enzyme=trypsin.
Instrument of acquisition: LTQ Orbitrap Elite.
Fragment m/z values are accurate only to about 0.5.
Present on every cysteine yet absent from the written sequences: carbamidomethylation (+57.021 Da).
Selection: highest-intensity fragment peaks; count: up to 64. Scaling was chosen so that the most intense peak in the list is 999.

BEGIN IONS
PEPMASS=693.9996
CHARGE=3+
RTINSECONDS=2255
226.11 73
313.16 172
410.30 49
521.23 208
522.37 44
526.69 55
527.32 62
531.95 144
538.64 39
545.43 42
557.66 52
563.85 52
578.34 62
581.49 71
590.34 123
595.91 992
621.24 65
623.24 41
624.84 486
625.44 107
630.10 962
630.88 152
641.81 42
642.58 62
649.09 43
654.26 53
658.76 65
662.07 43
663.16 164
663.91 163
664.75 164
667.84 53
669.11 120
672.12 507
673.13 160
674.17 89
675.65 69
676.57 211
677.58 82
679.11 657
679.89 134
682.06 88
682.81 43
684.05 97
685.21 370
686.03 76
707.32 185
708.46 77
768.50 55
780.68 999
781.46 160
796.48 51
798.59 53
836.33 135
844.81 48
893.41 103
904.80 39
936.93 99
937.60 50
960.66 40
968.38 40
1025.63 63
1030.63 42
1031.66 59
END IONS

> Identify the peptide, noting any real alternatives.
[Gln->pyro-Glu]-QPSPQWDPVHEDINAHVK
P(correct): 99%
Not ruled out: none

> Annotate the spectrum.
{"780.68": "y13++", "595.91": "y15+++", "630.10": "y11++", "624.84": "y16+++", "521.23": "b5", "707.32": "b6", "531.95": "y9++", "893.41": "y15++", "936.93": "y16++", "708.46": "b6 M+1", "581.49": "y10++", "578.34": "b10++", "796.48": "y7", "522.37": "b5 M+1"}

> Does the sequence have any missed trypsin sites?
Count: 0.